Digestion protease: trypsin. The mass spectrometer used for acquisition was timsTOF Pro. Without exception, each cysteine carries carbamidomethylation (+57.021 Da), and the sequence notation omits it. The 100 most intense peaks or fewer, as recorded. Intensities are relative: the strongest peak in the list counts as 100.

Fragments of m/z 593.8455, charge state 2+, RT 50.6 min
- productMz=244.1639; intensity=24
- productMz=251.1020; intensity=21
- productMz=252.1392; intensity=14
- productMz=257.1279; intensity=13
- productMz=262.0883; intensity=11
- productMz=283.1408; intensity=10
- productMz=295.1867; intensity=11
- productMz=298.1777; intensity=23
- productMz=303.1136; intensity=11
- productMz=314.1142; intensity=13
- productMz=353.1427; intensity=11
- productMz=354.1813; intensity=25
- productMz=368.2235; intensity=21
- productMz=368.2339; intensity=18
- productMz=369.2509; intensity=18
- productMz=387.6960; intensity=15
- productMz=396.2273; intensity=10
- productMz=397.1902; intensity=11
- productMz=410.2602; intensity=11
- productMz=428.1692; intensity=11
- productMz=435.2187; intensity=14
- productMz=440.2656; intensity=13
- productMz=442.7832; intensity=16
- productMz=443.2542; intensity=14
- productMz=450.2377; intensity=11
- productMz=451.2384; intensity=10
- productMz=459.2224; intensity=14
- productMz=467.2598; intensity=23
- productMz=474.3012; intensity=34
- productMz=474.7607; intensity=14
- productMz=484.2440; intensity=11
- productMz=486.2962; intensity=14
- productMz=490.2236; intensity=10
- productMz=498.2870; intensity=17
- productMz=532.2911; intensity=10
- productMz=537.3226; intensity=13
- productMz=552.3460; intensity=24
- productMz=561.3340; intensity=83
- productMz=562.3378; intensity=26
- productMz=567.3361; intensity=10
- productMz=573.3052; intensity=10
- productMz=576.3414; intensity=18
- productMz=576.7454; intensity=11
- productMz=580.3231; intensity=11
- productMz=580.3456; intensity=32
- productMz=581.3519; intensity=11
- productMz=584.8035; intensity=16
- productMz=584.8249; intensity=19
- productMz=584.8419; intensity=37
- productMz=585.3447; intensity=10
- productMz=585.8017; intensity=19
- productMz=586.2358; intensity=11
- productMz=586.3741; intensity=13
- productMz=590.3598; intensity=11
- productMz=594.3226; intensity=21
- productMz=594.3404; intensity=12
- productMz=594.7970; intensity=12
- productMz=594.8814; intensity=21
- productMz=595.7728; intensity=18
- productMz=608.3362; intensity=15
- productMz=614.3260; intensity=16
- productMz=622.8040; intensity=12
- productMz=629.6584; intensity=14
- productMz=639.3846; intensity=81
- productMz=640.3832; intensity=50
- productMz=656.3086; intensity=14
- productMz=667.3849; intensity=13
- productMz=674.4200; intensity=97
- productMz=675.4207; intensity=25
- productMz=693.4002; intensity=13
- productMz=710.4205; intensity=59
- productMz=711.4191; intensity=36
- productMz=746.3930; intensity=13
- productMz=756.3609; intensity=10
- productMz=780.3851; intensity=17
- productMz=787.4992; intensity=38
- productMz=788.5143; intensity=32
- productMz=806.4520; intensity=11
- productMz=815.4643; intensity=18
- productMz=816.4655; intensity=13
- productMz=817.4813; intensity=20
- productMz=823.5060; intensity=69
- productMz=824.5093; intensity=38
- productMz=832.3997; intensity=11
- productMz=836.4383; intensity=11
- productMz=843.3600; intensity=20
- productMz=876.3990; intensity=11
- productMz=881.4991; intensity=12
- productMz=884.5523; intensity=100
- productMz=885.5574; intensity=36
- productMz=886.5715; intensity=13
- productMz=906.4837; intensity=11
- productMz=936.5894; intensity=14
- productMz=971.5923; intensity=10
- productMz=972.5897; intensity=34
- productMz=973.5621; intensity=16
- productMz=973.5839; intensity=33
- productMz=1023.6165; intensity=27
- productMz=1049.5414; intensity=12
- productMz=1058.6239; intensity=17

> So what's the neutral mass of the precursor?
The neutral mass is 1185.676 Da, from (m/z − 1.00728) × 2.

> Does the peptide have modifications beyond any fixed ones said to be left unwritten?
No, there is none to report.

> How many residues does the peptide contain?
Peptide length = 11 residues.

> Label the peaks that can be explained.
639.38: y6, 823.51: y8, 710.42: y7, 640.38: y6 isotope, 824.51: y8 isotope, 584.84: precursor-H2O++, 711.42: y7 isotope, 1023.62: y10, 244.16: y2, 251.10: b2, 936.59: y9, 693.40: y7-NH3, 585.34: precursor-H2O++ isotope

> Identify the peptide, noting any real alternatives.
YSILAPNAIPK, 99%